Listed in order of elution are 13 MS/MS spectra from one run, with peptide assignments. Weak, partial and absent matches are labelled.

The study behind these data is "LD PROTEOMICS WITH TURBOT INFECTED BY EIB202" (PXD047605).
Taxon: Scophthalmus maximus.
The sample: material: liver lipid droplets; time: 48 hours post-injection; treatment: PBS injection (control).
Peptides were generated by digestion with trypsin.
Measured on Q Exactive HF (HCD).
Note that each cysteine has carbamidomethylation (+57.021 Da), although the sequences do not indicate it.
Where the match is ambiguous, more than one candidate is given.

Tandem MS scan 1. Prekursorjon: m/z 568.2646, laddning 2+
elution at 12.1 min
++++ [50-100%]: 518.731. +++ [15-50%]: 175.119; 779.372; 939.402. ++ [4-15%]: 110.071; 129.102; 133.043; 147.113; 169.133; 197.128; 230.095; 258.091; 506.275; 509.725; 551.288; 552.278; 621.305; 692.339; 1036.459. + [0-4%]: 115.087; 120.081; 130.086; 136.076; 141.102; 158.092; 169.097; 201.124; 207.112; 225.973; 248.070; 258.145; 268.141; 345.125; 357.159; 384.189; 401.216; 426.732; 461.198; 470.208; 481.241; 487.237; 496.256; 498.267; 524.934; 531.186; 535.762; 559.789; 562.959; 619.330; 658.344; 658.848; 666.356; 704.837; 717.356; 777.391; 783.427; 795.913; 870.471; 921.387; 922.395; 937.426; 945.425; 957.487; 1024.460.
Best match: VPCSADTVMR
Est. probability: 0.99
Peak assignments: imm(C(cam)) at 133.043 | y1-NH3 at 158.092 | a2 at 169.133 | y1 at 175.119 | b2 at 197.128 | internal TV at 201.124 | internal PC-CO at 230.095 | internal CS at 248.070 | internal PC at 258.091 | internal PCS at 345.125 | b3 at 357.159 | y8-H2O++ at 461.198 | y8++ at 470.208 | y4 at 506.275 | y9-H2O++ at 509.725 | y9++ at 518.731 | internal PCSAD at 531.186 | y5 at 621.305 | y6 at 692.339 | y7 at 779.372 | y8-H2O at 921.387 | y8 at 939.402 | y9 at 1036.459

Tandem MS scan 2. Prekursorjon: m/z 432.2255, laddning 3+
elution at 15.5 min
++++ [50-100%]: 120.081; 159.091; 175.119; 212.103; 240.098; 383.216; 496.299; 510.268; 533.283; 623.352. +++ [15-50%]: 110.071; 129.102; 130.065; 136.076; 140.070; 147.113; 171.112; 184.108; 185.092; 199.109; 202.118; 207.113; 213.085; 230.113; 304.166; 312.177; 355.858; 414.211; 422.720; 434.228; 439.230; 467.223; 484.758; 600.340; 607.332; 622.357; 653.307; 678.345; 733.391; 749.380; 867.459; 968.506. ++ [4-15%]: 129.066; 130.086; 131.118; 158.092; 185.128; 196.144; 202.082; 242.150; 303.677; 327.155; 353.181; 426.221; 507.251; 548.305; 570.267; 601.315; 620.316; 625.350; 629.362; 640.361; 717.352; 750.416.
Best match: QTPTGWQLAHR
Est. probability: 0.99
Peak assignments: imm(H) at 110.071 | y1-NH3 at 158.092 | imm(W) at 159.091 | internal TP-CO at 171.112 | y1 at 175.119 | internal LA at 185.128 | internal TP at 199.109 | a2 at 202.118 | b2-H2O at 212.103 | b2-NH3 at 213.085 | b2 at 230.113 | internal QL at 242.150 | y5-NH3++ at 304.166 | y2 at 312.177 | y9+++ at 355.858 | y3 at 383.216 | parent-H2O+++ at 426.221 | b5-H2O at 467.223 | y8++ at 484.758 | y4 at 496.299 | y9++ at 533.283 | internal PTGWQ at 570.267 | y5-NH3 at 607.332 | b6-H2O at 653.307 | y7 at 867.459 | y8 at 968.506

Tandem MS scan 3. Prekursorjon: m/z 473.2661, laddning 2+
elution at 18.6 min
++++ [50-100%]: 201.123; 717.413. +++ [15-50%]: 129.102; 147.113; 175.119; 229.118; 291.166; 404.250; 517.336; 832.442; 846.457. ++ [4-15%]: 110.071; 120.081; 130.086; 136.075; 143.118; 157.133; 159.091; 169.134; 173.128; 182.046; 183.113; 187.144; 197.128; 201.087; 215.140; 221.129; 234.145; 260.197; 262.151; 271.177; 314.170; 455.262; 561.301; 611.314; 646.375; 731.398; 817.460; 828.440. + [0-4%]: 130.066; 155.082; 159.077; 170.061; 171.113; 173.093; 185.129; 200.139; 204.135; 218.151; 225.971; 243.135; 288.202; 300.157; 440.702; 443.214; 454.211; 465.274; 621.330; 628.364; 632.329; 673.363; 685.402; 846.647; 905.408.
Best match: VEAELLGSK
Est. probability: 0.99
Peak assignments: y1-H2O at 129.102 | y1-NH3 at 130.086 | internal LG-CO at 143.118 | y1 at 147.113 | internal LG at 171.113 | internal EA-CO at 173.093 | internal EA at 201.087 | a2 at 201.123 | internal EL-CO at 215.140 | b2 at 229.118 | y2 at 234.145 | internal EL at 243.135 | y3 at 291.166 | b3 at 300.157 | internal AEL at 314.170 | y4 at 404.250 | internal EAEL at 443.214 | y5 at 517.336 | y6-H2O at 628.364 | y6 at 646.375 | y7 at 717.413 | y8-H2O at 828.440 | y8 at 846.457

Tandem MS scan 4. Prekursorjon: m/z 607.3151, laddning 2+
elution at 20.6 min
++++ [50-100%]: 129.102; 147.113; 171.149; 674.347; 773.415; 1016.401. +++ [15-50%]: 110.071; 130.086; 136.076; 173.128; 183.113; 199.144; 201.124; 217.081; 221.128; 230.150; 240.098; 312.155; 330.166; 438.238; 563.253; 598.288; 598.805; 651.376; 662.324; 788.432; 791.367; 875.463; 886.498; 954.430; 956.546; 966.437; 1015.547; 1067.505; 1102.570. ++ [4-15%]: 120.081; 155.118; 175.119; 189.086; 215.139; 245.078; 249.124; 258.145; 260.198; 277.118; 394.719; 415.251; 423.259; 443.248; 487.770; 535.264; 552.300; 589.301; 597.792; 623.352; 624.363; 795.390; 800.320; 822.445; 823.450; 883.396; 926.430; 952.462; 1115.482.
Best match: [Gln->pyro-Glu]-QQVSHVEYLK
Est. probability: 0.99
Peak assignments: imm(H) at 110.071 | y1-H2O at 129.102 | y1-NH3 at 130.086 | imm(Y) at 136.076 | y1 at 147.113 | b2 at 240.098 | y2 at 260.198 | y6++ at 394.719 | y3 at 423.259 | y7++ at 438.238 | y8++ at 487.770 | a5 at 535.264 | y4 at 552.300 | b5 at 563.253 | parent-NH3++ at 598.805 | y5 at 651.376 | b6 at 662.324 | y6 at 788.432 | b7 at 791.367 | y7 at 875.463 | a8 at 926.430 | b8 at 954.430 | b9 at 1067.505 | y9 at 1102.570

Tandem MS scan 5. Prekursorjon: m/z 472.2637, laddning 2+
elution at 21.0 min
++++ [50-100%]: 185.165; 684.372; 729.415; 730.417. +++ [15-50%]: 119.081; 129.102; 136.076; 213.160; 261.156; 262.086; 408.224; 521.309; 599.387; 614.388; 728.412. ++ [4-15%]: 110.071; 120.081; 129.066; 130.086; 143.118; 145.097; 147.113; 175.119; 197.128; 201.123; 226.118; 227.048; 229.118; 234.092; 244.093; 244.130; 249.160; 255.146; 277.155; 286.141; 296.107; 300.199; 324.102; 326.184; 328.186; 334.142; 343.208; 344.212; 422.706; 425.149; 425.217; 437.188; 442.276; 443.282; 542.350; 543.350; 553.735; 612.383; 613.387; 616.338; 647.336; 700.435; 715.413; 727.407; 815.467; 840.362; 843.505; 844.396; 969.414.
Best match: AGDTPLTLR
Est. probability: 0.90
Peak assignments: b2 at 129.066 | y1 at 175.119 | b3 at 244.093 | y5++ at 300.199 | y5 at 599.387 | y6 at 700.435 | y7 at 815.467
Probably co-isolated: TCYLFNK, charge 2, m/z 473.23; its peaks: y1 at 147.113 | y2 at 261.156 | b2 at 262.086 | y3 at 408.224 | b3 at 425.149 | y4 at 521.309 | y5 at 684.372

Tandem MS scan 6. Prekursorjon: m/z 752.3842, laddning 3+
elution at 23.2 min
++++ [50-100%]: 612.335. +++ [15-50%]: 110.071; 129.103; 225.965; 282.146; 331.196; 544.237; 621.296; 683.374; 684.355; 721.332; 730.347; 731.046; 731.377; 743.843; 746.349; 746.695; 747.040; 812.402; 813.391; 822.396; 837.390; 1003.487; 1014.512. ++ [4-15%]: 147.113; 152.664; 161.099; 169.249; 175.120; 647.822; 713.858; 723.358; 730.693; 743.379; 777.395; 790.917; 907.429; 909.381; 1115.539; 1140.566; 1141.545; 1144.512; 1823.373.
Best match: EREEPKEELTAM[Oxidation]LAPPSPSK
Est. probability: 0.90
Peak assignments: y1-H2O at 129.103 | y1 at 147.113 | internal PPS at 282.146 | y3 at 331.196 | b4 at 544.237 | y6 at 612.335 | b10++ at 621.296 | b11-H2O++ at 647.822 | y7 at 683.374 | b12-H2O++ at 721.332 | b12++ at 730.347 | parent-CH4SO+++ at 731.046 | parent-CH4SO+++ 13C at 731.377 | parent-NH3+++ at 746.695 | b14-H2O++ at 813.391 | b14++ at 822.396 | y10 at 1014.512 | b9 at 1140.566

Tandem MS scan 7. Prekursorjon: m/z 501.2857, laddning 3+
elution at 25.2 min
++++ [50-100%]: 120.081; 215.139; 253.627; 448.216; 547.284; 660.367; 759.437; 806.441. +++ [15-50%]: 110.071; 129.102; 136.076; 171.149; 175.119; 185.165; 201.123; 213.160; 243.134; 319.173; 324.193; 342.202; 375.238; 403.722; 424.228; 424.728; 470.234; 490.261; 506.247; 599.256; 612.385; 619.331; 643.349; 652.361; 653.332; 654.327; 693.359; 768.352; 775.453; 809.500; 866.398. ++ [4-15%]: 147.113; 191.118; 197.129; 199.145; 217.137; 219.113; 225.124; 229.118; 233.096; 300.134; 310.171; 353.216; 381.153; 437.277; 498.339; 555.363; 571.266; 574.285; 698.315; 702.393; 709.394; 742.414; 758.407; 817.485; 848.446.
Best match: VVEDHLAVHTLIR
Est. probability: 0.90
Peak assignments: imm(H) at 110.071 | a2 at 171.149 | y1 at 175.119 | b2 at 199.145 | y11++ at 652.361 | b6 at 693.359 | y7 at 809.500
Probably co-isolated: EIVLVEGSR, charge 2, m/z 501.29; its peaks: b2 at 243.134 | y3 at 319.173 | b3 at 342.202 | y4 at 448.216 | y5 at 547.284 | y6 at 660.367 | y7 at 759.437

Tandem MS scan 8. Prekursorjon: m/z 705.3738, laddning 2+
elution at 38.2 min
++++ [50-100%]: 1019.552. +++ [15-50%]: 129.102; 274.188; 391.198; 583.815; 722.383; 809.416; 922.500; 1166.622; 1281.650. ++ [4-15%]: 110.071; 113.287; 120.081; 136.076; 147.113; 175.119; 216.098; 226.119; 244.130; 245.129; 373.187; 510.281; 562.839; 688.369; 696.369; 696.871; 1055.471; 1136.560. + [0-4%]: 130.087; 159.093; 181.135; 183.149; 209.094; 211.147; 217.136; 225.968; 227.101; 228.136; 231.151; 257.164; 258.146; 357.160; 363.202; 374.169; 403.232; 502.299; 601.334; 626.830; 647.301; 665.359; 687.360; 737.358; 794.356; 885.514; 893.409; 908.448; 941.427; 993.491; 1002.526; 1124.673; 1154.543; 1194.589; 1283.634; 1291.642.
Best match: KDFPLSGYVEVR
Est. probability: 0.99
Peak assignments: imm(F) at 120.081 | imm(Y) at 136.076 | y1 at 175.119 | internal FP-CO at 217.136 | b2-H2O at 226.119 | b2-NH3 at 227.101 | b2 at 244.130 | internal FP at 245.129 | y2-NH3 at 257.164 | internal LSG at 258.146 | y2 at 274.188 | a3 at 363.202 | b3-H2O at 373.187 | b3-NH3 at 374.169 | b3 at 391.198 | y3 at 403.232 | y4 at 502.299 | y9++ at 510.281 | y10++ at 583.815 | b5 at 601.334 | y5 at 665.359 | b6 at 688.369 | parent-H2O++ at 696.369 | parent-H2O++ 13C at 696.871 | y6 at 722.383 | y7 at 809.416 | b8 at 908.448 | y8 at 922.500 | y9-NH3 at 1002.526 | y9 at 1019.552 | b10 at 1136.560 | y10 at 1166.622 | y11 at 1281.650
Probably co-isolated: CPVNFFACPSGR, charge 2, m/z 706.31; its peaks: b3 at 357.160 | y8 at 941.427 | y9 at 1055.471 | y10 at 1154.543

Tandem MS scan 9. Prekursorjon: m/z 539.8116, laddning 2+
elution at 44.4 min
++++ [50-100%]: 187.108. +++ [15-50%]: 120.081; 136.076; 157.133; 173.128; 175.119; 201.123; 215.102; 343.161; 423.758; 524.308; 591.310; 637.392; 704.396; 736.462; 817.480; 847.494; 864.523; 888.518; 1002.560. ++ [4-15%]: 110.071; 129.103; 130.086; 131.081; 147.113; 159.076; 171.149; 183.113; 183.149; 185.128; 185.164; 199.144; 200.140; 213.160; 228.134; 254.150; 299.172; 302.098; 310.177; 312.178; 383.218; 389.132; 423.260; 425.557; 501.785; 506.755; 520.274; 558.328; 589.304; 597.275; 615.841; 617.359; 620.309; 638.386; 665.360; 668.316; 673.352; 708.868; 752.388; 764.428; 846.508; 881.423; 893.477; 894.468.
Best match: DVQVLTLYK
Est. probability: 0.99
Peak assignments: y1-H2O at 129.103 | y1-NH3 at 130.086 | imm(Y) at 136.076 | y1 at 147.113 | internal VL-CO at 185.164 | a2 at 187.108 | internal VQ-CO at 200.140 | internal VL at 213.160 | b2 at 215.102 | internal VQ at 228.134 | y2 at 310.177 | b3 at 343.161 | y3 at 423.260 | y7-H2O++ at 423.758 | y4 at 524.308 | y5 at 637.392 | y6 at 736.462 | y7-H2O at 846.508 | y7-NH3 at 847.494 | y7 at 864.523
Probably co-isolated: LSADDLNALIAHAHR, charge 3, m/z 539.62; its peaks: y1 at 175.119 | b2 at 201.123 | y2 at 312.178 | y3 at 383.218 | y4 at 520.274 | y5 at 591.310 | y6 at 704.396 | y7 at 817.480 | y8 at 888.518 | y9 at 1002.560

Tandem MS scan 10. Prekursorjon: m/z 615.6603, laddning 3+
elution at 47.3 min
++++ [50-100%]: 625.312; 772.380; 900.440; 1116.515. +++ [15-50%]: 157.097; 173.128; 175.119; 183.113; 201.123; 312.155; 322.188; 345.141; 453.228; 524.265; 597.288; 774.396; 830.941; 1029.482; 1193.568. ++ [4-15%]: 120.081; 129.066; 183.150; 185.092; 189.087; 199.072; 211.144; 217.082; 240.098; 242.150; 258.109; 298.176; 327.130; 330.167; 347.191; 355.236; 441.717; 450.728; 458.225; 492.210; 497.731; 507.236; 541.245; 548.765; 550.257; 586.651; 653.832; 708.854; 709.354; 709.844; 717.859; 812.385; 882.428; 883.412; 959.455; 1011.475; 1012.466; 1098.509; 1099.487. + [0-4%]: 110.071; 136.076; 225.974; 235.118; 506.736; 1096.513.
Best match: SPLLQLPHFEEEHLR
Est. probability: 0.99
Peak assignments: imm(H) at 110.071 | imm(F) at 120.081 | a2 at 157.097 | y1 at 175.119 | b2 at 185.092 | b3 at 298.176 | internal LLQ at 355.236 | y8++ at 548.765 | y14+++ at 586.651 | y9++ at 597.288 | y10++ at 653.832 | y11-H2O++ at 708.854 | y11-NH3++ at 709.354 | y11++ at 717.859 | y12++ at 774.396 | y6 at 812.385 | y13++ at 830.941 | y7 at 959.455 | y8 at 1096.513 | y9 at 1193.568

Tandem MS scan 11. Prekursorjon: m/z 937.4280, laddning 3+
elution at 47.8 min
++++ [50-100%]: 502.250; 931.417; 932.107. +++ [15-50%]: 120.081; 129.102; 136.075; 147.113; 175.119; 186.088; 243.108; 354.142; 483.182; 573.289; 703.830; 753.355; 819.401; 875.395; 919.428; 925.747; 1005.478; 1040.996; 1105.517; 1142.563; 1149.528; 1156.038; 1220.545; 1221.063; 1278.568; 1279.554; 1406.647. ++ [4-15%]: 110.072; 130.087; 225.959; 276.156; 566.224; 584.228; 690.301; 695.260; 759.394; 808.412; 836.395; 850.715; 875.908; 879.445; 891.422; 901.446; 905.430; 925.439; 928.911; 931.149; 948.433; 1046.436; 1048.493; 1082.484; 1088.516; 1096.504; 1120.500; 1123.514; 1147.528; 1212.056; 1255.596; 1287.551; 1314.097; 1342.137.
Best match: QGGQETEAFLEDVKETECSVAPEEK
Est. probability: 0.99
Peak assignments: imm(F) at 120.081 | y1-H2O at 129.102 | y1-NH3 at 130.087 | y1 at 147.113 | b2 at 186.088 | b3 at 243.108 | y2 at 276.156 | b4-NH3 at 354.142 | b5-NH3 at 483.182 | y4 at 502.250 | y5 at 573.289 | b6-NH3 at 584.228 | y12++ at 703.830 | y13++ at 753.355 | y7 at 759.394 | y15++ at 875.395 | y8 at 919.428 | parent-H2O+++ at 931.417 | y17++ at 1005.478 | y18++ at 1040.996 | y19-H2O++ at 1096.504 | y19++ at 1105.517 | y20-NH3++ at 1147.528 | y10 at 1149.528 | y20++ at 1156.038 | y21-NH3++ at 1212.056 | y21++ at 1220.545 | y11 at 1278.568 | b12-H2O at 1287.551 | y12 at 1406.647

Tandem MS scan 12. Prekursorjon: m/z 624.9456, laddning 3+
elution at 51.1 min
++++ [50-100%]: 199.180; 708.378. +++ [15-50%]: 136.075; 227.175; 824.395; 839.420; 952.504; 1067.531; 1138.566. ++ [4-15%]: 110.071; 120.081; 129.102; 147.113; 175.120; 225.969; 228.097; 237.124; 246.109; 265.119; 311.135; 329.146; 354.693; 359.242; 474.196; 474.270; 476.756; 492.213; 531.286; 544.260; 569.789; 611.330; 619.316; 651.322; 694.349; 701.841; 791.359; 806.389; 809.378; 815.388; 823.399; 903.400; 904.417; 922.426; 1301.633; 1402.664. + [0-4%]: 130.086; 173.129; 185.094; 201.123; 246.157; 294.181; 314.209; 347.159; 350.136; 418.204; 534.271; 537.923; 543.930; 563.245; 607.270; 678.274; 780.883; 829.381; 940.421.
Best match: MPVM[Oxidation]LDEAM[Oxidation]EYLENR
Est. probability: 0.50
Not ruled out: M[Oxidation]PVMLDEAM[Oxidation]EYLENR (0.40)
The site of the modification is ambiguous.
Peak assignments (top candidate): imm(Y) at 136.075 | y1 at 175.120 | y3 at 418.204 | y4 at 531.286 | y5 at 694.349 | y6 at 823.399 | b8 at 903.400

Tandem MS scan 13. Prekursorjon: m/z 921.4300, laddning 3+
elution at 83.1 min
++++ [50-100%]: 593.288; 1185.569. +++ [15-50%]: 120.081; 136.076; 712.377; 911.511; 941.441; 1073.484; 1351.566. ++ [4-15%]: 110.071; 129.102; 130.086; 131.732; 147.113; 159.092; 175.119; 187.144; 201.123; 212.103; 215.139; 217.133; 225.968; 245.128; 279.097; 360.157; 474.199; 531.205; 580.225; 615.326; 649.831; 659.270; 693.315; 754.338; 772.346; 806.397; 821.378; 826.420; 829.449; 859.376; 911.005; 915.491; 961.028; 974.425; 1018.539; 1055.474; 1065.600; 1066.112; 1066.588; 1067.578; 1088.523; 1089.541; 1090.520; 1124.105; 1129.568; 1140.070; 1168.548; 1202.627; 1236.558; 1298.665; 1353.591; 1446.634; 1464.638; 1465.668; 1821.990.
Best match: DGSDGVQLSDVYDLLPFDNPPGGAWK
Est. probability: 0.90
Peak assignments: imm(F) at 120.081 | y1-H2O at 129.102 | y1-NH3 at 130.086 | imm(Y) at 136.076 | y1 at 147.113 | imm(W) at 159.092 | internal LS at 201.123 | internal NP at 212.103 | internal PF-CO at 217.133 | internal PF at 245.128 | internal YD at 279.097 | internal PFD at 360.157 | internal PFDN at 474.199 | b6 at 531.205 | y11++ at 593.288 | y6 at 615.326 | y12++ at 649.831 | b7 at 659.270 | y7 at 712.377 | b8-H2O at 754.338 | b8 at 772.346 | y8 at 826.420 | b9 at 859.376 | y9 at 941.441 | b10 at 974.425 | b11-H2O at 1055.474 | b11 at 1073.484 | y10 at 1088.523 | y11-NH3 at 1168.548 | y11 at 1185.569 | b12 at 1236.558 | y12 at 1298.665 | b13 at 1351.566 | b14-H2O at 1446.634 | b14 at 1464.638